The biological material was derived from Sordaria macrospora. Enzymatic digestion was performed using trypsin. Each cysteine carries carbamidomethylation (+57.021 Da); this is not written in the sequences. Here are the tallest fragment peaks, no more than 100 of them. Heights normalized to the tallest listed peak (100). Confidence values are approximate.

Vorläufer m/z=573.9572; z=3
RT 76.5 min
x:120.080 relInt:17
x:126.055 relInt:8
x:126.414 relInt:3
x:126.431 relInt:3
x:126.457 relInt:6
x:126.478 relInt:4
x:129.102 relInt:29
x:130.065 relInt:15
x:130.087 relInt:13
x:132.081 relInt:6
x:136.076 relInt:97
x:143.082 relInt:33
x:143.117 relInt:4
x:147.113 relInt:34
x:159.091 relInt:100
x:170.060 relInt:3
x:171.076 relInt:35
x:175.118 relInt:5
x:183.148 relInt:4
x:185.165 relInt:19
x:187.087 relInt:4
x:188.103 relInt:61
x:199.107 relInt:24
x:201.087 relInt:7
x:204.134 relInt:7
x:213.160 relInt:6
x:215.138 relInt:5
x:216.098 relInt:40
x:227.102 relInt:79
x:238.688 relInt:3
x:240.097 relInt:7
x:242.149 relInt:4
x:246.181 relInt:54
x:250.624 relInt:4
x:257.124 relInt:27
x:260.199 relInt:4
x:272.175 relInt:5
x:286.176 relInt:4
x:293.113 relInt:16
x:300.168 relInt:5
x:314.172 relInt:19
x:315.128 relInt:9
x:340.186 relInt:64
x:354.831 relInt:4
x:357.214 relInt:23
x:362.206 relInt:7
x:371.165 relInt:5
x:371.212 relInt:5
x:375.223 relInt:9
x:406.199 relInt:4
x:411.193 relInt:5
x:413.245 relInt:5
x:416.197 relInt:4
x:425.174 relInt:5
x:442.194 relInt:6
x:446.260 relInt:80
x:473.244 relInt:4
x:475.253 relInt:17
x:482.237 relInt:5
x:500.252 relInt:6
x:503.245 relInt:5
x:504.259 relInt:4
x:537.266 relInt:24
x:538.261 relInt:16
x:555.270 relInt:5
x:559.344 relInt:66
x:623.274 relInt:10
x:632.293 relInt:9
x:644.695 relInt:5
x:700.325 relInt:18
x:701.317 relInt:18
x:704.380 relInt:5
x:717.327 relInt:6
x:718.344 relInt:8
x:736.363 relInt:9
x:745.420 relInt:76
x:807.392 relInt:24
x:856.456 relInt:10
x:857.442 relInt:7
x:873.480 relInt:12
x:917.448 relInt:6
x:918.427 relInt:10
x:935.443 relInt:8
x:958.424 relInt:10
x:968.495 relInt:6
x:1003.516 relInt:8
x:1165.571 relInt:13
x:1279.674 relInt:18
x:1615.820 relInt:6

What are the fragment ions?
147.113 y1
246.181 y2
375.223 y3
446.260 y4
559.344 y5
745.420 y6
873.480 y7
1165.571 y9
216.098 b2
442.194 b4
555.270 b5
718.344 b6
129.102 y1-H2O
130.087 y1-NH3
357.214 y3-H2O
856.456 y7-NH3
537.266 b5-H2O
700.325 b6-H2O
701.317 b6-NH3
958.424 b8-NH3
188.103 a2
199.107 int(TP)
201.087 int(AE)
227.102 int(PE)
272.175 int(WL-CO)
293.113 int(YE)
300.168 int(WL)
314.172 int(LAE)
340.186 int(PEL)
406.199 int(ELY)
500.252 int(WLAE)
503.245 int(PELY)
632.293 int(PELYE)
136.076 Y immonium
159.091 W immonium

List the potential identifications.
{"NTPELYEQWLAEVK": 0.99}

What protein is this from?
Aspartate aminotransferase (SMACR_08142, A0A8S8ZH96), residues 333 to 346.

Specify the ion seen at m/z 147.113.
m/z 147.113 = y1; the last residue (K), charge 1+.

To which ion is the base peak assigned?
The identity of the m/z 159.091 peak is W immonium: the immonium ion of tryptophan.